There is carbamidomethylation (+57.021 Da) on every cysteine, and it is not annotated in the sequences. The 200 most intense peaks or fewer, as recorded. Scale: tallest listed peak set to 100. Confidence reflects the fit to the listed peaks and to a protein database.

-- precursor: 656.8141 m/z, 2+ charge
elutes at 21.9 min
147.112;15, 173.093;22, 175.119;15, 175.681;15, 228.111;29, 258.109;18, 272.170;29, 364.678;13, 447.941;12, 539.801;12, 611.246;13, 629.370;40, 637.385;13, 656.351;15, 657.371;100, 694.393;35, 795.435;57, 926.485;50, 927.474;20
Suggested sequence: ADAEMTGYVVTR
Reliability: probable, 90%
Modifications: none
Cleavages seen: 5 of 11
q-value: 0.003
Protein match: Mitogen-activated protein kinase 13 (MAPK13, O15264)
Protein's organism: Homo sapiens
Measured neutral mass: 1311.614 Da
Specificity: one end was not made by the enzyme
Order taken from the database: A1-A3, G7-T11
Ions assigned:
- 175.119: y1
- 694.393: y6
- 795.435: y7
- 926.485: y8
- 258.109: b3

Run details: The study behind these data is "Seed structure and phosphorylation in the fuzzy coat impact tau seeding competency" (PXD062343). The material is from Homo sapiens. Sample details: treatment: SAPK4 (MAPK13) kinase. Enzyme: trypsin. The measurements used Orbitrap Exploris 480 as the mass spectrometer and HCD for fragmentation.